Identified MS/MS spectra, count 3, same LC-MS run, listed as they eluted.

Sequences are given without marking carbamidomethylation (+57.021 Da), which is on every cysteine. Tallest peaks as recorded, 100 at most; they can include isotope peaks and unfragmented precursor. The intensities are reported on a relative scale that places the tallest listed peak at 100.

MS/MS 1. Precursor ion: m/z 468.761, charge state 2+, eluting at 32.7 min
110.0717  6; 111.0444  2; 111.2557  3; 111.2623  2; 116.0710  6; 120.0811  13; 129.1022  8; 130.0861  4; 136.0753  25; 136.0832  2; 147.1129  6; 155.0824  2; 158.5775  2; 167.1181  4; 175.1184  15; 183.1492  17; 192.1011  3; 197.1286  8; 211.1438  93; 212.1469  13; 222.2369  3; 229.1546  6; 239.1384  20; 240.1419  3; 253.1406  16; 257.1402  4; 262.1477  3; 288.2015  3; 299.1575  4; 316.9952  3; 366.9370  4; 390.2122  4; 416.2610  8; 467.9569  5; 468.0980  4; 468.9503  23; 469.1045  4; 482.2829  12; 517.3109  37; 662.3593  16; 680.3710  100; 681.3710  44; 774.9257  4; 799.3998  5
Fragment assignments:
a1: 116.0710
Imm-Y: 136.0753
y1: 175.1184
a2: 229.1546
b2-H2O: 239.1384
b2-H2O M+1: 240.1419
y2: 288.2015
y3: 416.2610
y4: 517.3109
y5-H2O: 662.3593
y5: 680.3710
y5 M+1: 681.3710
Leading candidate: [Acetyl]-TLYTQIR (firm, 99%)
Monoisotopic mass: 935.5076 Da | Explained intensity: 50% | Protein match: COP9 signalosome complex subunit 1 (GPS1, Q13098)

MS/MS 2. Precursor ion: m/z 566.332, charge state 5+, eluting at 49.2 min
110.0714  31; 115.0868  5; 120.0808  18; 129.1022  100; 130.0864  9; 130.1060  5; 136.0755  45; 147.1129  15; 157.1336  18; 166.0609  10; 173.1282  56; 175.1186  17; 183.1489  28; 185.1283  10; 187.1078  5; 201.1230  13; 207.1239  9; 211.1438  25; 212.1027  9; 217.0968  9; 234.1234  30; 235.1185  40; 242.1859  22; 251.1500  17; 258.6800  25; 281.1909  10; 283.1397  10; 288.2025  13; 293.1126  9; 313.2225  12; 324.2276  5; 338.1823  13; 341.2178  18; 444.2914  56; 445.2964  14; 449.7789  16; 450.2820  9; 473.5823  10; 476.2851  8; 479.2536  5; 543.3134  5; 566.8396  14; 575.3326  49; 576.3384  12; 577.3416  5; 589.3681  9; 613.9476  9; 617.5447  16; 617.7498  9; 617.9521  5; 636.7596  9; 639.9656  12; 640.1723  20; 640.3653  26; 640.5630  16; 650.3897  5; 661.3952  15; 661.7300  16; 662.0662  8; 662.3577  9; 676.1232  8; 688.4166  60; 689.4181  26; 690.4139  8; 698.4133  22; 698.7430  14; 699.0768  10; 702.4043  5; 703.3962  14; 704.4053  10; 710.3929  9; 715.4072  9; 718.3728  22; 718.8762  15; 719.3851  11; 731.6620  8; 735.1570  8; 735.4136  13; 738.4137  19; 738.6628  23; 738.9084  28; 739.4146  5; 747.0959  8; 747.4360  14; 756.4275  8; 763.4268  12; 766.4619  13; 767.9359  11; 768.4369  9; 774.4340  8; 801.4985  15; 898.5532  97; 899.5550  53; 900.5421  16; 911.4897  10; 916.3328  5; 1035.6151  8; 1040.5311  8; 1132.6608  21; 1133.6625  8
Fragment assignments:
Imm-H: 110.0714
Imm-Y: 136.0755
y1: 175.1186
b2: 242.1859
y2: 288.2025
b3: 313.2225
internal-PLI: 324.2276
internal-SLH: 338.1823
y4: 444.2914
y4 M+1: 445.2964
y8^2+: 449.7789
y8^2+ M+1: 450.2820
internal-KALY: 476.2851
y5: 575.3326
y5 M+1: 576.3384
y5 M+2: 577.3416
b5: 589.3681
y12-NH3^2+: 650.3897
y18^3+: 661.3952
y18^3+ M+1: 661.7300
y18^3+ M+2: 662.0662
y6: 688.4166
y6 M+1: 689.4181
y13^2+: 702.4043
y20^3+: 747.0959
y20^3+ M+1: 747.4360
b13^2+: 756.4275
y14^2+: 766.4619
y7: 801.4985
y8: 898.5532
y8 M+1: 899.5550
y9: 1035.6151
y10: 1132.6608
y10 M+1: 1133.6625
Leading candidate: LKALYEQSLHIKSAIPHPLIMGVIR (firm, 99%)
Monoisotopic mass: 2826.6306 Da | Explained intensity: 42% | Protein match: COP9 signalosome complex subunit 2 (COPS2, P61201)

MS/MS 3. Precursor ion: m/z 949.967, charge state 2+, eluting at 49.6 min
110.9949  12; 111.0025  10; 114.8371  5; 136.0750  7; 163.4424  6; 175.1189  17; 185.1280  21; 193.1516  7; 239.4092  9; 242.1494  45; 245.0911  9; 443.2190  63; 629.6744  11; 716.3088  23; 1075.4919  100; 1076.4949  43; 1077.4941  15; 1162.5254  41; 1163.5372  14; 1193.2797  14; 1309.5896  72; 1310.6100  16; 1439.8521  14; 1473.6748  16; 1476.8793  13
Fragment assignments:
Imm-Y: 136.0750
y1: 175.1189
b2: 185.1280
internal-IQ: 242.1494
y3: 443.2190
y6: 716.3088
y9: 1075.4919
y9 M+1: 1076.4949
y9 M+2: 1077.4941
y10: 1162.5254
y10 M+1: 1163.5372
y11: 1309.5896
Leading candidate: ALIQYFSPYVSADMHR at M+1 (good, 90%)
Monoisotopic mass: 1896.9193 Da | Explained intensity: 76% | Protein match: COP9 signalosome complex subunit 1 (GPS1, Q13098)

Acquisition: Taxonomy: Homo sapiens. Cleavage enzyme: trypsin. The technique used to fragment the peptides was HCD.